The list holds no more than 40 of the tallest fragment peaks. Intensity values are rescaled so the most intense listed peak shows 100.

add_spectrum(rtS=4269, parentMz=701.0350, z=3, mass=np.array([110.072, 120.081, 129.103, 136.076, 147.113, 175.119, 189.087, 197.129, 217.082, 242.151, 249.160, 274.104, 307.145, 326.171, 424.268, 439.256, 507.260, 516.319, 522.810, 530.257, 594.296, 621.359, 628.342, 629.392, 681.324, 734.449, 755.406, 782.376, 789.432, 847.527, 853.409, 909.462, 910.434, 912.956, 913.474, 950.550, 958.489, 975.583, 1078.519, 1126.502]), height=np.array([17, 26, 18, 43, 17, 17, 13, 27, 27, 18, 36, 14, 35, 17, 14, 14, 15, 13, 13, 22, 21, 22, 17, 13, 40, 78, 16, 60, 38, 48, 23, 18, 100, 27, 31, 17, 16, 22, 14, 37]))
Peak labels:
m/z 147.113: y1 +K
m/z 307.145: y2 +C[+57.0215]
m/z 507.260: y4 +SI
m/z 594.296: y5 +S
m/z 681.324: y6 +S
m/z 782.376: y7 +T
m/z 853.409: y8 +A
m/z 910.434: y9 +G
m/z 1126.502: y11 +SE
m/z 197.129: b2 +VP
m/z 621.359: b6
m/z 734.449: b7 +L
m/z 847.527: b8 +L
m/z 975.583: b9 +Q
m/z 129.103: y1-H2O
m/z 189.087: TS internal
m/z 217.082: SE internal
m/z 242.151: LQ internal
m/z 274.104: SEG internal
m/z 326.171: VPE internal
m/z 439.256: PEVL internal
ID: VPVPEVLLQSEGATSSSIC[+57.0215]K (near certain)
Formula: C90H153N23O32S | Calculated monoisotopic mass: 2100.0773 Da | Matched intensity: 62% | Cleavages seen: 13 of 19 | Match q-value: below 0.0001 | From protein: Integrator complex subunit 1 (Ints1, Q6P4S8) | Residues: 1820-1839 | Protein's organism: Mus musculus | Neutral mass: 2100.083 Da

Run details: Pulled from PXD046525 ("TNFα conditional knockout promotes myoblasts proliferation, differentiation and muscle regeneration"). Sample species: Mus musculus. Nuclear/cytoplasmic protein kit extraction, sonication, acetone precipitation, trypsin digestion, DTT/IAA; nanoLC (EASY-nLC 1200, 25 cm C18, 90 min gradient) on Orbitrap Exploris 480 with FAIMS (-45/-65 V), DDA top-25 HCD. enzyme=trypsin. Instrument and fragmentation method: Orbitrap Exploris 480, HCD.